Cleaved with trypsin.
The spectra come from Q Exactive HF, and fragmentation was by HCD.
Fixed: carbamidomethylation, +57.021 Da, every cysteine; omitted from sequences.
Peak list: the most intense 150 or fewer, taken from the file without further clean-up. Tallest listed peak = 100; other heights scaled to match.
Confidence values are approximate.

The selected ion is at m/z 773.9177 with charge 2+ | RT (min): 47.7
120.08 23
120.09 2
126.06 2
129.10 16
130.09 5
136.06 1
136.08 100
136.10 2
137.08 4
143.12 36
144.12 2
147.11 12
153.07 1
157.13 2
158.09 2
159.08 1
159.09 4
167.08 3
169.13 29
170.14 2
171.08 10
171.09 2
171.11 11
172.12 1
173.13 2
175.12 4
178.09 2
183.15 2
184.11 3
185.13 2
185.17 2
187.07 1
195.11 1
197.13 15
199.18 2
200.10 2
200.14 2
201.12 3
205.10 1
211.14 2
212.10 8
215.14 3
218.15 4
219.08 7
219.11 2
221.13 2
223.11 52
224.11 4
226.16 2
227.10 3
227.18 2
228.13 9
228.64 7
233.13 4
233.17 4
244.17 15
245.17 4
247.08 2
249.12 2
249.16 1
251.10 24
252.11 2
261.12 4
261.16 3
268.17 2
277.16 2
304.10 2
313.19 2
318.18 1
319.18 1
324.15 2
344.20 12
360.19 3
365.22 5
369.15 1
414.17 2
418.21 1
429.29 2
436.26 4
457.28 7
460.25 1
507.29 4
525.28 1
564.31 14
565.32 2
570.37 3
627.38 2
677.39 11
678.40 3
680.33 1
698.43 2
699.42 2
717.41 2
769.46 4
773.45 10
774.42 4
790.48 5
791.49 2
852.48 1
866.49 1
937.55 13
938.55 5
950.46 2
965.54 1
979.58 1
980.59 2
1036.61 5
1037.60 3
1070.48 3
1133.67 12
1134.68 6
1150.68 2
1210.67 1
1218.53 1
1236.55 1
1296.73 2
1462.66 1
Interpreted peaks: 120.08 is imm F, 129.10 is y1-H2O, 130.09 is y1-NH3, 136.08 is imm Y, 137.08 is imm Y iso1, 143.12 is int LG-CO, 144.12 is int LG-CO iso1, 147.11 is y1, 169.13 is int PV-CO, 170.14 is int PV-CO iso1, 171.11 is int LG, 172.12 is int LG iso1, 197.13 is int PV, 199.18 is int LL-CO, 200.10 is int GAA, 200.14 is y2-H2O, 201.12 is y2-NH3, 218.15 is y2, 219.11 is int AF, 223.11 is a2, 224.11 is a2 iso1, 227.18 is int LL, 233.13 is int YP-CO, 233.17 is int FL-CO, 251.10 is b2, 252.11 is b2 iso1, 261.12 is int YP, 261.16 is int FL, 313.19 is int LGAA, 344.20 is int PVF, 360.19 is int YPV, 365.22 is y3, 414.17 is b3, 436.26 is y4, 457.28 is int PVFL, 507.29 is y5, 564.31 is y6, 570.37 is int PVFLL, 627.38 is int PVFLLG, 677.39 is y7, 678.40 is y7 iso1, 790.48 is y8, 791.49 is y8 iso1, 937.55 is y9, 938.55 is y9 iso1, 1036.61 is y10, 1133.67 is y11, 1296.73 is y12
Proposed peptide: SYYPVFLLGAAFAK
Estimated confidence: confident, 99%
Theoretical neutral mass: 1545.8232 Da
Error: -1.5 ppm
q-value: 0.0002
Measured neutral mass: 1545.821 Da
Residues the ladder does not order: S1-Y2